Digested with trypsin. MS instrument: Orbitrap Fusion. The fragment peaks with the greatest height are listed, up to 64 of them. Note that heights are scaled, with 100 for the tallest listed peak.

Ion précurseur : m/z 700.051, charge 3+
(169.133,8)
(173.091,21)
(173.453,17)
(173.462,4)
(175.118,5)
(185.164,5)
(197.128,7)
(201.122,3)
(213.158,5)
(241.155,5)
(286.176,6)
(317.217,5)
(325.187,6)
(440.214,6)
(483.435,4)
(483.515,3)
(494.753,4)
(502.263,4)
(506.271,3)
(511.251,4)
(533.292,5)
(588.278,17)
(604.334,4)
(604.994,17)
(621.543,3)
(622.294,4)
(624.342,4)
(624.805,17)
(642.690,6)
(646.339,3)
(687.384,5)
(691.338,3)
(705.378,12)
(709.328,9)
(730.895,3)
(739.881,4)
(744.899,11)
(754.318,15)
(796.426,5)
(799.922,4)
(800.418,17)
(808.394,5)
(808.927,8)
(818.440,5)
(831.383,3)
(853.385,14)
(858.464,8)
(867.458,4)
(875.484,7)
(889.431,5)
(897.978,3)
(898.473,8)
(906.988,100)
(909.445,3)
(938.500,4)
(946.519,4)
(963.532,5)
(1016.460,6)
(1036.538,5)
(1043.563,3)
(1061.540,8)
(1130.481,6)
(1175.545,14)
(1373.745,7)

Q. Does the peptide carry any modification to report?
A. Affirmative: deamidation on N7.

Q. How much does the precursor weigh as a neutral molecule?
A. The m/z less the proton mass (1.00728), all multiplied by 3, is 2097.131 Da.

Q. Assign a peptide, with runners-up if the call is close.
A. TAIPVQN[+0.9840]ALKDAGITASELGK
Match confidence: high

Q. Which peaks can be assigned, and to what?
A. {"906.988": "y18++", "173.091": "b2", "604.994": "y18+++", "800.418": "y16-NH3++", "705.378": "y7", "744.899": "y15++", "808.927": "y16++", "169.133": "int. PV-CO", "898.473": "y18-NH3++", "1061.540": "y11", "858.464": "y17++", "875.484": "y9", "197.128": "int. PV", "440.214": "int. PVQN[+0.9840]", "325.187": "int. PVQ", "642.690": "y19+++", "286.176": "b3", "317.217": "y3", "963.532": "y19++", "687.384": "y14++", "796.426": "b8", "533.292": "y5", "818.440": "b17-NH3++", "511.251": "int. PVQN[+0.9840]A", "946.519": "y10", "604.334": "y6", "799.922": "y16-H2O++", "897.978": "y18-H2O++"}